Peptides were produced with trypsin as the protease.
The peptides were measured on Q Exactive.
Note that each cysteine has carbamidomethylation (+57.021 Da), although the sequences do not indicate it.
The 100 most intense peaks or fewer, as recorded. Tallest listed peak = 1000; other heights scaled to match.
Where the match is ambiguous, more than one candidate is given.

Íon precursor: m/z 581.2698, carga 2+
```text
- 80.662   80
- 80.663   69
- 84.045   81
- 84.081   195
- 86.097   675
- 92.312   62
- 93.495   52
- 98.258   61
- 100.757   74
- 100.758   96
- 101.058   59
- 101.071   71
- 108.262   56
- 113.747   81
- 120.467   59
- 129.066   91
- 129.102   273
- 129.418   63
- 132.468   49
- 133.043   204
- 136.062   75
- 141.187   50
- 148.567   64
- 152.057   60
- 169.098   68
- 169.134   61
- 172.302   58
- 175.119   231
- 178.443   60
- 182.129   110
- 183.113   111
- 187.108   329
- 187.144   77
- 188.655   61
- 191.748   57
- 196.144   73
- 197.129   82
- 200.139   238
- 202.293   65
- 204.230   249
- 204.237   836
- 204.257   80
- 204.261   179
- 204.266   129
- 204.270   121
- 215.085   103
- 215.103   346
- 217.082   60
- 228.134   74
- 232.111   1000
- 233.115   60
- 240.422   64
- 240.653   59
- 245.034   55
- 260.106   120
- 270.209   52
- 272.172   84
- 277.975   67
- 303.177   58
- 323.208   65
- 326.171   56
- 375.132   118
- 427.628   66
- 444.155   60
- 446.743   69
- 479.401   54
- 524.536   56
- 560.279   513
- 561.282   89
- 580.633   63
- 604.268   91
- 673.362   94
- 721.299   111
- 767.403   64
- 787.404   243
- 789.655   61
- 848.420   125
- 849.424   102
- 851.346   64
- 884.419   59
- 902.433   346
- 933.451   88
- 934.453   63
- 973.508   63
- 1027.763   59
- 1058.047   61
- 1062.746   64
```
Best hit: CVDNLGAEQR (secure)
Modified residues: only the fixed ones | Elemental formula: C45H76N16O18S | Calculated mass: 1160.5244 Da | Precursor mass error: +0.5 ppm | Cleavages seen: 6 of 9 | Specificity: one end was not made by the enzyme | Order not fixed by the main ion series: C1-V2, G6-E8
Identified fragments:
E-H2O immonium: 84.045
L/I immonium: 86.097
Q immonium: 101.071
a1+: 133.043
y1+: 175.119
a2+: 232.111
a2+ M+1: 233.115
b2+: 260.106
y2+: 303.177
b3+: 375.132
y5+: 560.279
y5+ M+1: 561.282
y6+: 673.362
y7+: 787.404
y8-H2O+: 884.419
y8+: 902.433